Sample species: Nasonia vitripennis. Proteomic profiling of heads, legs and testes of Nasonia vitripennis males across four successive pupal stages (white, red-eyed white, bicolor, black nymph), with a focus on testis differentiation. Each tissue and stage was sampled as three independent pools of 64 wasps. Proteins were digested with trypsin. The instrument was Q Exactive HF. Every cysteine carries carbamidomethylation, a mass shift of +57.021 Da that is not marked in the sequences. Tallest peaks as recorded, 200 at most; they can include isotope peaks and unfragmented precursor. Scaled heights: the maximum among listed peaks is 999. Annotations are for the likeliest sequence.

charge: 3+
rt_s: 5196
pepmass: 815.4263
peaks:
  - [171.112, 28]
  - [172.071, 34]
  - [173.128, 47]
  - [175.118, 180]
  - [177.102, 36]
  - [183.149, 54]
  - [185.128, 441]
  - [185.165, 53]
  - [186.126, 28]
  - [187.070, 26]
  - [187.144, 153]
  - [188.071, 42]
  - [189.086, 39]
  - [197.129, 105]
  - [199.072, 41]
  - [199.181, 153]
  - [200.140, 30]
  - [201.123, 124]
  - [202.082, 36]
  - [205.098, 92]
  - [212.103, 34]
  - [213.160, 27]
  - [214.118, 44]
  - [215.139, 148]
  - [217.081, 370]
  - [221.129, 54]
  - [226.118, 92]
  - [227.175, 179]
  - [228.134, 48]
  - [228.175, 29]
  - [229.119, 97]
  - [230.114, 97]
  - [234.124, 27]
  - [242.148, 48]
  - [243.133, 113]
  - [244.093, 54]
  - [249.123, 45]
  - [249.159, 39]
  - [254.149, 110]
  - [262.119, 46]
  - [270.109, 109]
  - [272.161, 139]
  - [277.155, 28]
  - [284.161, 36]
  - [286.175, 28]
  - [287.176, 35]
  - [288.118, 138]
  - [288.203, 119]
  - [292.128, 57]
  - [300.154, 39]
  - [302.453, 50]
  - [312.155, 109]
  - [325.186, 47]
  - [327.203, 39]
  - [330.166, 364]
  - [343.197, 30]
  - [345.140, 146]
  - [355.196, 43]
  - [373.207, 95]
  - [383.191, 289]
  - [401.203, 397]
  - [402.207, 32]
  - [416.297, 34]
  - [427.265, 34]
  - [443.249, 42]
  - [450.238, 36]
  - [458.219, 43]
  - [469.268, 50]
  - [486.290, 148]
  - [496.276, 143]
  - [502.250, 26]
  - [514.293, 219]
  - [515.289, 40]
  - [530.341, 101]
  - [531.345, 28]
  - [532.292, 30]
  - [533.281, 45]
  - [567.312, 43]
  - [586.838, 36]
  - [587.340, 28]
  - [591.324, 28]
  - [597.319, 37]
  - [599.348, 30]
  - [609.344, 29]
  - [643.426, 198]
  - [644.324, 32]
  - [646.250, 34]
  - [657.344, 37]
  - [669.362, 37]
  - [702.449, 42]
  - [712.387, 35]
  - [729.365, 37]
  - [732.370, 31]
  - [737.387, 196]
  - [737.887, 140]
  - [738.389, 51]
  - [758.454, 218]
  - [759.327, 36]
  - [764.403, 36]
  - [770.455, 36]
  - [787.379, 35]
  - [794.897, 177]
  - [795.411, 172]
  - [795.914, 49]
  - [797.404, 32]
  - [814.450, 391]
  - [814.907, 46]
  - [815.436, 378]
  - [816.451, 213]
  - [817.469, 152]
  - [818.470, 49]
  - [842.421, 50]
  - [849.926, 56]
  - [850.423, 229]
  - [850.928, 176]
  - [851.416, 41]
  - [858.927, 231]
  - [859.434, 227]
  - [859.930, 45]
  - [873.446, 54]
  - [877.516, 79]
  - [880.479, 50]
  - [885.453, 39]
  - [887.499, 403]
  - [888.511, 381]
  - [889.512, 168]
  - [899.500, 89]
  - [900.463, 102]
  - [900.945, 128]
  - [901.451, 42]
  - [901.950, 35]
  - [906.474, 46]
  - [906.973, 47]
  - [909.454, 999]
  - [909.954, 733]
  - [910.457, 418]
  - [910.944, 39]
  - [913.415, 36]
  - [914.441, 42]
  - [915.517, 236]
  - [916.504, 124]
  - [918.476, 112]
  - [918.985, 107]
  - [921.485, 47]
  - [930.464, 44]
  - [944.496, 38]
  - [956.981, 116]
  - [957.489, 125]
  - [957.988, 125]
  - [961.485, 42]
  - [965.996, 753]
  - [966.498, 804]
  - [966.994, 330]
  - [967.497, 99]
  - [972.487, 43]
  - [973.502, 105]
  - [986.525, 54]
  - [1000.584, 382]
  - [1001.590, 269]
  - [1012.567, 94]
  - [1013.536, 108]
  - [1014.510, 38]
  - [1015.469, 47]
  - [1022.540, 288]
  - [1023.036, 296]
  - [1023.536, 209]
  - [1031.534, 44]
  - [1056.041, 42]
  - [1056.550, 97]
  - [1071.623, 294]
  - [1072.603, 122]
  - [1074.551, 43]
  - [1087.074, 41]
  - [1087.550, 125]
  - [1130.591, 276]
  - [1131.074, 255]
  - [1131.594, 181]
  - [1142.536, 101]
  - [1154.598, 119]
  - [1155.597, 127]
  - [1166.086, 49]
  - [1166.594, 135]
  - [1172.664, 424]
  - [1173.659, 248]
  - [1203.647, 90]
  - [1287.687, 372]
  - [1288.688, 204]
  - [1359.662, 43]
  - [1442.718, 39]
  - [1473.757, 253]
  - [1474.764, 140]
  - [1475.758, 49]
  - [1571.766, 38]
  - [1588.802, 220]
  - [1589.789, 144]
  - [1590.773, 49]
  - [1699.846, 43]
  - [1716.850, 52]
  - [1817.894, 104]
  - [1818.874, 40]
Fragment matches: 175.118 is y1 +R; 288.203 is y2 +L; 416.297 is y3 +K; 530.341 is y4 +N; 643.426 is y5 +I; 758.454 is y6 +D; 887.499 is y7 +E; 1000.584 is y8 +L; 1071.623 is y9 +A; 1172.664 is y10 +T; 586.838 is y10(2+); 1287.687 is y11 +D; 1473.757 is y12 +W; 737.387 is y12(2+); 1588.802 is y13 +D; 794.897 is y13(2+); 1716.850 is y14 +Q; 858.927 is y14(2+); 1817.894 is y15 +T; 909.454 is y15(2+); 965.996 is y16(2+) +L; 1022.540 is y17(2+) +I; 1087.074 is y18(2+) +E; 1130.591 is y19(2+) +S; 1166.086 is y20(2+) +A; 185.128 is b2 +LA; 272.161 is b3 +S; 401.203 is b4 +E; 514.293 is b5 +I; 200.140 is y3-NH3(2+); 1571.766 is y13-NH3; 1699.846 is y14-NH3; 849.926 is y14-H2O(2+); 850.423 is y14-NH3(2+); 900.463 is y15-H2O(2+); 900.945 is y15-NH3(2+); 956.981 is y16-H2O(2+); 1013.536 is y17-H2O(2+); 254.149 is b3-H2O; 383.191 is b4-H2O; 496.276 is b5-H2O; 373.207 is a4; 486.290 is a5; 187.144 is internal LT-CO; 189.086 is internal SE-CO; 197.129 is internal LT-H2O; 199.072 is internal SE-H2O; 199.181 is internal IL-CO; 201.123 is internal DI-CO; 212.103 is internal TQ-H2O; 215.139 is internal LT; 217.081 is internal SE; 227.175 is internal IL; 228.134 is internal IN; 229.119 is internal DI; 230.114 is internal TQ; 243.133 is internal EI; 244.093 is internal QD; 270.109 is internal ASE-H2O; 286.175 is internal TAL; 288.118 is internal ASE; 312.155 is internal SEI-H2O; 325.186 is internal LTQ-H2O; 330.166 is internal SEI; 343.197 is internal LTQ; 345.140 is internal TQD; 443.249 is internal SEIL; 402.207 is b4 iso1; 531.345 is y4 iso1; 587.340 is y10(2+) iso1; 737.887 is y12(2+) iso1; 738.389 is y12(2+) iso2; 850.928 is y14-NH3(2+) iso1; 859.434 is y14(2+) iso1; 859.930 is y14(2+) iso2; 888.511 is y7 iso1; 889.512 is y7 iso2; 901.451 is y15-NH3(2+) iso1; 901.950 is y15-NH3(2+) iso2; 909.954 is y15(2+) iso1; 910.457 is y15(2+) iso2; 957.489 is y16-H2O(2+) iso1; 957.988 is y16-H2O(2+) iso2; 966.498 is y16(2+) iso1; 966.994 is y16(2+) iso2; 967.497 is y16(2+) iso3; 1001.590 is y8 iso1; 1023.036 is y17(2+) iso1; 1023.536 is y17(2+) iso2; 1166.594 is y20(2+) iso1; 1173.659 is y10 iso1; 1288.688 is y11 iso1; 1474.764 is y12 iso1; 1475.758 is y12 iso2
First choice: LASEILTQDWDTALEDINKLR, probability 99%
Modifications: none | Calculated monoisotopic mass: 2443.2595 Da | Share of listed intensity explained: 71% | Protein match: Eukaryotic translation initiation factor 3 subunit E (A0A7M7G5Q9) | Taxon: Nasonia vitripennis | Order not fixed by the main ion series: none